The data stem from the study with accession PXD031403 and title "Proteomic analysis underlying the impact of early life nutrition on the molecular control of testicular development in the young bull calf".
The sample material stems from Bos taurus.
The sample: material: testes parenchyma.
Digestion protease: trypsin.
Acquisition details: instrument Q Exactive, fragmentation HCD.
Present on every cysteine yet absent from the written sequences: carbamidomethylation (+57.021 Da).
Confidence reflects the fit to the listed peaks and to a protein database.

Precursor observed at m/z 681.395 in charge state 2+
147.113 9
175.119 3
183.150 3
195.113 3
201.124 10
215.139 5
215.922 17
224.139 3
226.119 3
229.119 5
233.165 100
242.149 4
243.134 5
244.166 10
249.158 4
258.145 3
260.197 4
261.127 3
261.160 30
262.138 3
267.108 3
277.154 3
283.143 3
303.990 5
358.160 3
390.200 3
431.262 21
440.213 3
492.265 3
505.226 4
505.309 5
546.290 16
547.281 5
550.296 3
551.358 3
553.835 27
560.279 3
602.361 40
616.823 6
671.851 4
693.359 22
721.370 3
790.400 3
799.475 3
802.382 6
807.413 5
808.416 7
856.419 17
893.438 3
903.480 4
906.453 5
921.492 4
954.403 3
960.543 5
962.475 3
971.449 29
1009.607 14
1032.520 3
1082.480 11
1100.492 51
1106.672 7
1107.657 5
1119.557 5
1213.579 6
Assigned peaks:
- 147.113: y1
- 244.166: y2
- 505.309: y9^2
- 551.358: y5
- 553.835: y10^2
- 602.361: y11^2
- 799.475: y7
- 1009.607: y9
- 1106.672: y10
Candidate sequences:
1. GTPPPIFTPPLPK (99%)
Modified residues: none; Formula: C67H104N14O16; Calculated mass: 1360.7755 Da; Explained intensity: 19%; Bonds covered: 7 of 12; Source protein: Zinc finger CCHC domain-containing protein 8 (ZCCHC8, F1MM78); Observed mass: 1360.775 Da; Order not fixed by the main ion series: G1-T2, P5-I6, F7-T8, P9-L11
Apparently also in the isolation window: FLEDYFDGNLK [z=2] - y2 260.197, b2 261.160, b3 390.200, y4 431.262, y5 546.290, y6 693.359, y7 856.419, y8 971.449, y9 1100.492, y10 1213.579